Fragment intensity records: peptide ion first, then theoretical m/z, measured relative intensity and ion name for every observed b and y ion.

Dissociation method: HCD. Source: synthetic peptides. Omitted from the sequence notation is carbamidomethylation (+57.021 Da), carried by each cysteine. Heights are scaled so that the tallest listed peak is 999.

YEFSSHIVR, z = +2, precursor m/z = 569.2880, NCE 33
175.119 = 135 <y1>
262.669 = 52 <y4^2+>
274.187 = 89 <y2>
293.113 = 417 <b2>
306.185 = 73 <y5^2+>
349.701 = 92 <y6^2+>
387.271 = 100 <y3>
423.235 = 257 <y7^2+>
440.182 = 23 <b3>
487.756 = 72 <y8^2+>
524.330 = 147 <y4>
611.362 = 243 <y5>
698.394 = 530 <y6>
751.305 = 14 <b6>
845.463 = 999 <y7>
864.389 = 17 <b7>
963.457 = 8 <b8>
974.505 = 285 <y8>

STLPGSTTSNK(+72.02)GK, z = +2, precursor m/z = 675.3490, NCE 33
147.113 = 456 <y1>
189.087 = 154 <b2>
204.134 = 96 <y2>
302.171 = 87 <b3>
404.250 = 60 <y3>
518.293 = 59 <y4>
524.767 = 963 <y10^2+>
581.309 = 97 <y11^2+>
605.325 = 169 <y5>
706.373 = 148 <y6>
807.421 = 155 <y7>
894.453 = 187 <y8>
951.474 = 423 <y9>
1048.527 = 999 <y10>

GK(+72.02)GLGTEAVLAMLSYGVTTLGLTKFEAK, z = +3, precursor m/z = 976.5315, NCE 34
147.113 = 999 <y1>
218.150 = 904 <y2>
258.145 = 220 <b2>
315.166 = 177 <b3>
485.272 = 531 <b5>
810.919 = 741 <b16^2+>
961.501 = 343 <b19^2+>
1400.745 = 321 <b14>
1620.830 = 483 <b16>
1719.899 = 638 <b17>
1921.994 = 543 <b19>

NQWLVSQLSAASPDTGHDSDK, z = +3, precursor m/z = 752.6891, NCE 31
147.113 = 323 <y1>
243.109 = 999 <b2>
262.140 = 71 <y2>
349.172 = 135 <y3>
380.167 = 23 <y7^2+>
429.188 = 314 <b3>
464.199 = 75 <y4>
486.207 = 192 <y9^2+>
529.723 = 32 <y10^2+>
542.272 = 299 <b4>
565.241 = 6 <y11^2+>
601.258 = 57 <y5>
641.341 = 170 <b5>
644.276 = 82 <y13^2+>
658.279 = 88 <y6>
728.373 = 65 <b6>
759.327 = 67 <y7>
808.363 = 87 <y16^2+>
857.898 = 34 <y17^2+>
874.354 = 184 <y8>
914.440 = 52 <y18^2+>
954.448 = 10 <b18^2+>
971.406 = 611 <y9>
1007.479 = 132 <y19^2+>
1056.547 = 53 <b9>
1058.438 = 302 <y10>
1071.509 = 62 <y20^2+>
1127.584 = 8 <b10>
1129.476 = 148 <y11>
1200.513 = 134 <y12>
1287.545 = 280 <y13>
1400.629 = 25 <y14>
1615.719 = 25 <y16>
1714.788 = 8 <y17>

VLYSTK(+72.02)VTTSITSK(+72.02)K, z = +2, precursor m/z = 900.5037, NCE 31
147.113 = 167 <y1>
213.160 = 999 <b2>
347.229 = 267 <y2>
376.223 = 160 <b3>
432.247 = 9 <b7^2+>
434.261 = 394 <y3>
463.255 = 154 <b4>
533.295 = 30 <b9^2+>
535.309 = 531 <y4>
564.303 = 18 <b5>
618.856 = 16 <y10^2+>
648.393 = 210 <y5>
669.380 = 20 <y11^2+>
712.896 = 25 <y12^2+>
727.393 = 12 <b13^2+>
735.425 = 302 <y6>
764.419 = 128 <b6>
836.472 = 545 <y7>
863.487 = 34 <b7>
937.520 = 774 <y8>
1036.589 = 338 <y9>

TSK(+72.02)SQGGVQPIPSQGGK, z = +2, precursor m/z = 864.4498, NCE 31
147.113 = 32 <y1>
204.134 = 26 <y2>
261.156 = 118 <y3>
389.203 = 136 <b3>
409.206 = 5 <b8^2+>
456.251 = 2 <y9^2+>
473.235 = 9 <b9^2+>
476.235 = 76 <b4>
573.299 = 999 <y6>
604.294 = 12 <b5>
626.830 = 15 <b12^2+>
626.836 = 15 <y13^2+>
661.315 = 13 <b6>
718.337 = 28 <b7>
770.410 = 9 <y15^2+>
783.436 = 278 <y8>
817.405 = 29 <b8>
911.495 = 32 <y9>
945.464 = 15 <b9>
1010.563 = 25 <y10>
1042.516 = 6 <b10>
1067.584 = 54 <y11>
1124.606 = 125 <y12>
1155.600 = 16 <b11>
1252.664 = 6 <y13>
1339.685 = 60 <b13>
1339.696 = 60 <y14>
1581.787 = 5 <b16>

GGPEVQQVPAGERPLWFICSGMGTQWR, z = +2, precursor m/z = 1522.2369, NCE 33
175.119 = 999 <y1>
341.146 = 602 <b4>
361.198 = 286 <y2>
568.273 = 274 <b6>
696.331 = 362 <b7>
778.366 = 273 <y6>
795.400 = 261 <b8>
835.388 = 238 <y7>
1040.996 = 220 <y17^2+>

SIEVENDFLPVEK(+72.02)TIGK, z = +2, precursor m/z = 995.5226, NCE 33
147.113 = 35 <y1>
201.123 = 420 <b2>
204.134 = 113 <y2>
317.218 = 61 <y3>
330.166 = 499 <b3>
418.266 = 151 <y4>
429.234 = 87 <b4>
472.277 = 22 <y8^2+>
558.277 = 22 <b5>
618.382 = 137 <y5>
747.425 = 139 <y6>
787.347 = 23 <b7>
846.493 = 17 <y7>
934.415 = 21 <b8>
943.546 = 999 <y8>
1047.499 = 11 <b9>
1056.630 = 200 <y9>
1203.698 = 128 <y10>
1318.725 = 86 <y11>
1432.768 = 99 <y12>
1561.811 = 94 <y13>
1660.879 = 31 <y14>

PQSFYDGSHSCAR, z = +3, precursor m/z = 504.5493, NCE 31
175.119 = 229 <y1>
226.119 = 999 <b2>
246.156 = 92 <y2>
247.113 = 12 <y4^2+>
313.151 = 216 <b3>
315.642 = 464 <y5^2+>
359.158 = 80 <y6^2+>
387.669 = 701 <y7^2+>
406.187 = 219 <y3>
445.183 = 335 <y8^2+>
460.219 = 74 <b4>
493.219 = 988 <y4>
510.215 = 12 <b9^2+>
526.714 = 659 <y9^2+>
600.249 = 297 <y10^2+>
630.278 = 437 <y5>
643.765 = 654 <y11^2+>
669.264 = 34 <b12^2+>
707.794 = 51 <y12^2+>
717.310 = 165 <y6>
738.309 = 65 <b6>
774.331 = 588 <y7>
795.331 = 6 <b7>
882.363 = 13 <b8>
889.358 = 536 <y8>
1052.421 = 511 <y9>
1199.490 = 69 <y10>
1286.522 = 23 <y11>